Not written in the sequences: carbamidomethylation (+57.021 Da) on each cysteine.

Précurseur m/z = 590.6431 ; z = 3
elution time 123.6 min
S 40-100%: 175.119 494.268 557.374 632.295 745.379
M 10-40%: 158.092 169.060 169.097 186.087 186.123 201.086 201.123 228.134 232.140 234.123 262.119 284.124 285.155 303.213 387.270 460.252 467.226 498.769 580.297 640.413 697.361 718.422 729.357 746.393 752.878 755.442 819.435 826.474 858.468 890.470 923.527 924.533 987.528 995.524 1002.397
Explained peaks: 175.119 (y_1 +R); 387.270 (y_3 +IV); 557.374 (y_5 +GL); 819.435 (y_7 +DM[Oxidation]); 890.470 (y_8 +A); 987.528 (y_9 +P); 494.268 (y_9^2); 201.086 (b_2 +EA); 158.092 (y_1-NH3); 640.413 (y_6-CH4SO); 755.442 (y_7-CH4SO); 826.474 (y_8-CH4SO); 923.527 (y_9-CH4SO); 467.226 (b_5-H2O); 284.124 (internal PAD); 285.155 (internal LNG); 924.533 (y_9-CH4SO isotope)
Proposed peptides:
1) EALNGLNAPADM[Oxidation]GLIVR, probability 90%
Modified residues: oxidation on M12; Monoisotopic mass: 1768.9142 Da; Error: -3.8 ppm; Share of listed intensity explained: 39%; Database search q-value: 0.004; Precursor neutral mass: 1768.907 Da; Order not shown by the fragments: E1-A2, L3-A8, D11-M12, G13-L14, I15-V16
Likely also present: ANQSEVM[Oxidation]HIIGDVEGR (3+, m/z 590.95): 186.087 (b_2); 232.140 (y_2); 460.252 (y_4); 632.295 (y_6); 745.379 (y_7); 858.468 (y_8); 995.524 (y_9)

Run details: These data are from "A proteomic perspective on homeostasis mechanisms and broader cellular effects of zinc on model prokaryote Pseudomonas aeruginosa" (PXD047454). Species: Pseudomonas aeruginosa PAO1. Experimental condition: material: cells; medium: M9 minimal medium; time: 16 h (mid-log phase). Proteolytic enzyme: trypsin. What were the spectra measured on? Q Exactive.